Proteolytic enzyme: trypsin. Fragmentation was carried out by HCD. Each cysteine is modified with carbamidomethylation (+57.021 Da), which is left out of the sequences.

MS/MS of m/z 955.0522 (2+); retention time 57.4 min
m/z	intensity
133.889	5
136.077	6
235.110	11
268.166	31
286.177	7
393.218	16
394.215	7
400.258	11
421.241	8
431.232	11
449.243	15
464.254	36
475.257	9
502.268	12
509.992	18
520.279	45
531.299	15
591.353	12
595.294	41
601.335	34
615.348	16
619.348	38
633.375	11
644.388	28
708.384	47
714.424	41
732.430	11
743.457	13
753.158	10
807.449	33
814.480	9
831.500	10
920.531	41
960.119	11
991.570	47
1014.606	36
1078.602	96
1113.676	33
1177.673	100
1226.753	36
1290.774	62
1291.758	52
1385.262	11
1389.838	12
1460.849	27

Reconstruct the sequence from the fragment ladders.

Precursor: m/z 955.0522; charge: 2+; neutral mass: 1908.090 Da.

Start at 19.018 (water plus a proton) and follow the y series from the C-terminus:
y? 393.218: +374.200 = a gap, left open
y? 464.254: +71.036 = A
y? 595.294: +131.040 = M
y? 708.384: +113.090 = L/I
y? 807.449: +99.065 = V
y? 920.531: +113.082 = L/I
y? 991.570: +71.039 = A
y? 1078.602: +87.032 = S
y? 1177.673: +99.071 = V
y? 1389.838: +212.165 = a mass that would fit L/I + V
The gap from the last y ion to the whole peptide (MH+) is 519.26, which corresponds to a gap, left open

Reading from the N-terminal end, the b series starts at a proton (1.007):
b? 286.177: +285.170 = a gap, left open
b? 449.243: +163.066 = Y
b? 520.279: +71.036 = A
b? 619.348: +99.069 = V
b? 732.430: +113.082 = L/I
b? 831.500: +99.070 = V

Putting the steps together: [gap 285.170]YAVLVSALVLMA[gap 374.200]. This is not a full sequence. L stands for leucine or isoleucine, which have the same mass.

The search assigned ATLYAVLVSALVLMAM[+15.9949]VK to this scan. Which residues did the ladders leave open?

Gap 285.170 -> ATL (285.169)
Gap 374.200 -> M[+15.9949]VK (374.199)
Its calculated mass is 1908.083 Da, and the precursor gives 1908.090.

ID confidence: 99%
Peak annotations: {"Y immonium": 136.077, "int(YA)": 235.110, "b3-18": 268.166, "b3": 286.177, "y3": 393.218, "y4-64": 400.258, "b4-18": 431.232, "b4": 449.243, "y4": 464.254, "b5-18": 502.268, "b5": 520.279, "y5-64": 531.299, "a6": 591.353, "y5": 595.294, "b6-18": 601.335, "b6": 619.348, "y6": 708.384, "b7-18": 714.424, "b7": 732.430, "y7": 807.449, "b8": 831.500, "y8": 920.531, "y9": 991.570, "y10-64": 1014.606, "y10": 1078.602, "y11-64": 1113.676, "y11": 1177.673, "y12-64": 1226.753, "y13": 1389.838, "y14": 1460.849}